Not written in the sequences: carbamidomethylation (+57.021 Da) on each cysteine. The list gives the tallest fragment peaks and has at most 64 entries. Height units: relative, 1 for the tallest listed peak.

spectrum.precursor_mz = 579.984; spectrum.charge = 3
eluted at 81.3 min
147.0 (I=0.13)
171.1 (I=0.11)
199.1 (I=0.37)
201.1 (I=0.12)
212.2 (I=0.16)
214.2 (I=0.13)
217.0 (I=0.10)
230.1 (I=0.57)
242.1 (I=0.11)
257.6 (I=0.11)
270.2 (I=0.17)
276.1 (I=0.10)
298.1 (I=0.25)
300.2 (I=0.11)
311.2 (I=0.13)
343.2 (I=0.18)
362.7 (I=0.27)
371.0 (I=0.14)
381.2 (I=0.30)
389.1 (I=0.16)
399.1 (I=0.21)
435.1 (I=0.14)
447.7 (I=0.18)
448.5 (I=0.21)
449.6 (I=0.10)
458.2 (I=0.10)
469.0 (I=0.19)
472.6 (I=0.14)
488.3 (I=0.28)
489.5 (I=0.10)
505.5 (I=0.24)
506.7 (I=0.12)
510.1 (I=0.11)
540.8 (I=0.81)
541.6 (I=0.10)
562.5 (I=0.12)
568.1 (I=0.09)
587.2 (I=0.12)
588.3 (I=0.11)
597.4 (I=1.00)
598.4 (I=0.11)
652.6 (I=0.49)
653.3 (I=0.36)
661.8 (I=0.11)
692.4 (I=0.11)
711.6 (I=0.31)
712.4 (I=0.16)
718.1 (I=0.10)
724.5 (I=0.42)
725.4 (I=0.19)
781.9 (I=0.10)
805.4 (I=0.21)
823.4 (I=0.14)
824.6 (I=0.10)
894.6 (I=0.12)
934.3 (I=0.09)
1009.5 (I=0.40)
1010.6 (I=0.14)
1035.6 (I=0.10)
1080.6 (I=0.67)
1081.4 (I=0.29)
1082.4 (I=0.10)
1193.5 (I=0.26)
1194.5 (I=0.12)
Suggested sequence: ESVTQIADAVHVVLEK, probability 99%
Elemental formula: C76H128N20O26
Theoretical neutral mass: 1736.9309 Da
Matched intensity: 61%
Backbone bonds with an ion: 14 of 15
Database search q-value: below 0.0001
Protein: Cell shape-determining protein MreB (mreB, D6GR72)
Species: Filifactor alocis
Precursor neutral mass: 1736.930 Da
Order not fixed by the main ion series: E1-S2
Peaks accounted for: 147.0 -> y1; 199.1 -> b2-H2O; 217.0 -> b2; 276.1 -> y2; 298.1 -> b3-H2O; 362.7 -> y6^2; 389.1 -> y3; 399.1 -> b4-H2O; 447.7 -> y8^2; 458.2 -> b9^2; 488.3 -> y4; 505.5 -> y9^2; 540.8 -> y10^2; 587.2 -> y5; 597.4 -> y11^2; 652.6 -> y12-H2O^2; 661.8 -> y12^2; 711.6 -> y13^2; 724.5 -> y6; 725.4 -> y6 iso1; 805.4 -> y7-H2O or y15^2; 823.4 -> y7; 894.6 -> y8; 1009.5 -> y9; 1010.6 -> y9 iso1; 1080.6 -> y10; 1081.4 -> y10 iso1; 1193.5 -> y11; 1194.5 -> y11 iso1

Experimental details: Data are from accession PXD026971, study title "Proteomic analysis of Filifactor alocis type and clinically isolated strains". The analysed material came from Filifactor alocis. Experimental condition: material: cells; medium: fastidious anaerobe agar; time: 3 days; extract: tryptic digest (PreOmics iST). Protease used: trypsin. Run on Orbitrap Fusion, fragmented with HCD. MS2 resolution: low (0.5 m/z tolerance).